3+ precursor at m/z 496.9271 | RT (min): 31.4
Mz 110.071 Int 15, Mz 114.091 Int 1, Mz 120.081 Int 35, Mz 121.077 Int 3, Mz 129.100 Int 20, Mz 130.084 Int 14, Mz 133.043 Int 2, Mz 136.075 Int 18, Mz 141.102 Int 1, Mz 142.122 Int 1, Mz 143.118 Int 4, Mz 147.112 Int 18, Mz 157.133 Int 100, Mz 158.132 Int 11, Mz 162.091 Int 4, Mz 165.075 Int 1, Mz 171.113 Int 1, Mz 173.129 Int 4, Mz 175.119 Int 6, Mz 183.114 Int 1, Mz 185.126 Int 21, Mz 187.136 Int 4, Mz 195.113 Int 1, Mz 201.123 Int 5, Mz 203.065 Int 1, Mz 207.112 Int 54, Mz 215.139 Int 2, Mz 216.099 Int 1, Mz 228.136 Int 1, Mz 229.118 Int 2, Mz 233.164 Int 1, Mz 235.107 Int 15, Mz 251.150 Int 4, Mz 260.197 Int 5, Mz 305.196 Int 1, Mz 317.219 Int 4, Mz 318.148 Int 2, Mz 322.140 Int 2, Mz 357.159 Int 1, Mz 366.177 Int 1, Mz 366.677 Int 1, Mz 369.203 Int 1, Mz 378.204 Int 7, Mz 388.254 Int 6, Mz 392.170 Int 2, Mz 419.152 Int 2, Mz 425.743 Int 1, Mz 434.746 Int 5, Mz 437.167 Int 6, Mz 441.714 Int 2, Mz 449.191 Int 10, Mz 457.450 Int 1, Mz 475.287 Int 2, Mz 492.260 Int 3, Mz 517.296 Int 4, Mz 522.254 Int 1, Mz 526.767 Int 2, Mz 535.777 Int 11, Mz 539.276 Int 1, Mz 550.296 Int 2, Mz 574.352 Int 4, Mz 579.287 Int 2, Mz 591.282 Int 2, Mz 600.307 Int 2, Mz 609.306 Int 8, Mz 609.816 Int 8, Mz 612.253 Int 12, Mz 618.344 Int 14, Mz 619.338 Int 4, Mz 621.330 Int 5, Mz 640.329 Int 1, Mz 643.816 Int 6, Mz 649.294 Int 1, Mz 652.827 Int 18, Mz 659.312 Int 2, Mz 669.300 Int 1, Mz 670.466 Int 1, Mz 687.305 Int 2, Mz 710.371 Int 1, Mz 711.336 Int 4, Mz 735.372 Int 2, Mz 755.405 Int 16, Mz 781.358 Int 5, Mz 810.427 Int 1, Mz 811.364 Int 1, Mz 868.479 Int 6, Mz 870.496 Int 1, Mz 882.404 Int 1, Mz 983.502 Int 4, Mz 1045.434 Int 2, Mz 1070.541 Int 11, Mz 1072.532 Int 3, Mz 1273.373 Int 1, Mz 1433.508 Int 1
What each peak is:
147.112 y1+ +K
260.197 y2+ +L
317.219 y3+ +G
388.254 y4+ +A
517.296 y5+ +E
618.344 y6+ +T
755.405 y7+ +H
378.204 y7++
868.479 y8+ +L
434.746 y8++
983.502 y9+ +D
492.260 y9++
1070.541 y10+ +S
535.777 y10++
609.306 y11++ +F
652.827 y12++ +S
185.126 b2+ +AI
129.100 y1-H2O+
130.084 y1-NH3+
369.203 y7-H2O++
425.743 y8-H2O++
526.767 y10-H2O++
600.307 y11-H2O++
643.816 y12-H2O++
157.133 a2+
143.118 int GL-CO
171.113 int GL
173.129 int IS-CO
183.114 int IS-H2O
201.123 int IS
203.065 int SD
207.112 int SF-CO
229.118 int DL
235.107 int SF
251.150 int LH
322.140 int SFS
366.177 int DLH
437.167 int SFSD
110.071 imm(H)
120.081 imm(F)
Suggested sequence: AISFSDLHTEAGLK (confidence 0.99)
Precursor mass error: -1.7 ppm; Intensity explained: 74%; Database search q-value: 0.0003; Protein: (wild Malaysian banana) hypothetical protein (GSMUA_06340.1, A0A804L9C4); Location: 2-15

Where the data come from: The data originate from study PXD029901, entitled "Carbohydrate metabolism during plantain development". The sample was prepared from Musa AAB Group. The sample: material: fruit pulp; extract: phenol extraction, ammonium acetate precipitation, tryptic digest. The proteins were cleaved with trypsin. The experiment used Q Exactive as its mass spectrometer.